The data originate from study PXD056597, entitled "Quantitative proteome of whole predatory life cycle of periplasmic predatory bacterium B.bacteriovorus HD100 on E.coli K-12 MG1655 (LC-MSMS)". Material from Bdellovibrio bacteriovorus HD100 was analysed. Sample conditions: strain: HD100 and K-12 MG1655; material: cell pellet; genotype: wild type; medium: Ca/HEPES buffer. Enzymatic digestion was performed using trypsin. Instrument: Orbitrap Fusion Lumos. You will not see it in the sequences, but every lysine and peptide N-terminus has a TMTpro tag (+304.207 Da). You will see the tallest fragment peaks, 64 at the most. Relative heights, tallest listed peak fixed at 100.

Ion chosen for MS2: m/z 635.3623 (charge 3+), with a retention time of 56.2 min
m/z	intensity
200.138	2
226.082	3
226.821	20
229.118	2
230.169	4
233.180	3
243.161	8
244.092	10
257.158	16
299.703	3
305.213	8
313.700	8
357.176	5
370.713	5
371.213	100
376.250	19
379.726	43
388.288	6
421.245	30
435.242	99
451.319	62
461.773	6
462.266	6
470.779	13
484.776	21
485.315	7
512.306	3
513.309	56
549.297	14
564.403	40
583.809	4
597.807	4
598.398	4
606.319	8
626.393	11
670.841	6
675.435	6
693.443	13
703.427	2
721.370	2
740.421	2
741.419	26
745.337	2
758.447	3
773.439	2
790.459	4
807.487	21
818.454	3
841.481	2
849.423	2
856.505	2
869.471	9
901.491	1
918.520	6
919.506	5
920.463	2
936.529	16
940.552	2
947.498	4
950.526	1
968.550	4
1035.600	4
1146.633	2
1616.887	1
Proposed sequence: AHIDQVENELK
Chance of being right: 0.99
Mods: only the fixed ones; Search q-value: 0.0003; Protein: Exodeoxyribonuclease III (Bd3524, Q6MHL6); Location: 68-78; Order taken from the database: none
Matched peaks: 229.118 internal-ID, 244.092 internal-DQ, 257.158 b2^2, 305.213 cleaved tag, 313.700 b3^2, 357.176 internal-IDQ, 371.213 b4^2, 376.250 b1, 435.242 b5^2, 451.319 y1, 484.776 b6^2, 485.315 a2, 513.309 b2, 549.297 b7^2, 564.403 y2, 597.807 b8-NH3^2, 598.398 a3, 606.319 b8^2, 626.393 b3, 670.841 b9^2, 675.435 y3-H2O, 693.443 y3, 741.419 b4, 790.459 y4-NH3, 807.487 y4, 841.481 a5, 869.471 b5, 918.520 y5-H2O, 919.506 y5-NH3, 936.529 y5, 940.552 a6, 950.526 b6-H2O, 968.550 b6, 1035.600 y6, 1146.633 y7-NH3